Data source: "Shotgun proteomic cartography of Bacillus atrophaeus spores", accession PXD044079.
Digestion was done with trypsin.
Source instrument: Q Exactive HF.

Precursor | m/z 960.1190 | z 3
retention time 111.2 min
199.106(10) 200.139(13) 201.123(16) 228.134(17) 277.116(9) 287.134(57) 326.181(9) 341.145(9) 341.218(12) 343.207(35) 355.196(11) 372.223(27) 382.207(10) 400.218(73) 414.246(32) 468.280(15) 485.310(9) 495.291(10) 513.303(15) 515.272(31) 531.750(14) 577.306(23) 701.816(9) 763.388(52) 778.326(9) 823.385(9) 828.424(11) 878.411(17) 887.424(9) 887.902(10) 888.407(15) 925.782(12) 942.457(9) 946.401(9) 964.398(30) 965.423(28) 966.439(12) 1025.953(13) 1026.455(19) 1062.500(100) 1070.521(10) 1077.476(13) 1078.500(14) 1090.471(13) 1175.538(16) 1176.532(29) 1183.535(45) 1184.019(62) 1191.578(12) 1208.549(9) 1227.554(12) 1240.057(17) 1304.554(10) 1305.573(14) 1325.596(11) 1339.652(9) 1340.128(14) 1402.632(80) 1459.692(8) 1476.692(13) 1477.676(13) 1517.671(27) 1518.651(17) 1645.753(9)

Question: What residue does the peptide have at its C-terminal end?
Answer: R (arginine).

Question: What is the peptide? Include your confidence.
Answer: TANLIWEFEEKDPENPSDWYAPAR, 99%

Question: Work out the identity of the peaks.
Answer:
| m/z | ion |
|---|---|
| 200.139 | internal-NL-28 |
| 228.134 | internal-NL |
| 277.116 | internal-EF |
| 287.134 | b3 |
| 326.181 | y3-17 |
| 341.145 | internal-PEN |
| 341.218 | internal-NLI |
| 343.207 | y3 |
| 372.223 | a4 |
| 382.207 | b4-18 |
| 400.218 | b4 |
| 414.246 | y4 |
| 485.310 | a5 |
| 495.291 | b5-18 |
| 513.303 | b5 |
| 531.750 | y9^2 |
| 577.306 | y5 |
| 701.816 | y12^2 |
| 763.388 | y6 |
| 823.385 | y14^2 |
| 828.424 | b7 |
| 878.411 | y7 |
| 887.902 | y15^2 |
| 888.407 | y15^2 M+1 |
| 1025.953 | y17^2 |
| 1026.455 | y17^2 M+1 |
| 1062.500 | y9 |
| 1090.471 | y18^2 |
| 1176.532 | y10 |
| 1183.535 | y19^2 |
| 1240.057 | y20^2 |
| 1305.573 | y11 |
| 1402.632 | y12 |
| 1459.692 | b12-17 |
| 1476.692 | b12 |
| 1517.671 | y13 |
| 1645.753 | y14 |

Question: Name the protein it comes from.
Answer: Phytanoyl-CoA dioxygenase (BATR1942_20830, A0ABM5M4N1), residues 54 to 77.

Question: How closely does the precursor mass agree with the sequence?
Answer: From the calculated m/z, 960.1155, an error of +3.7 ppm follows.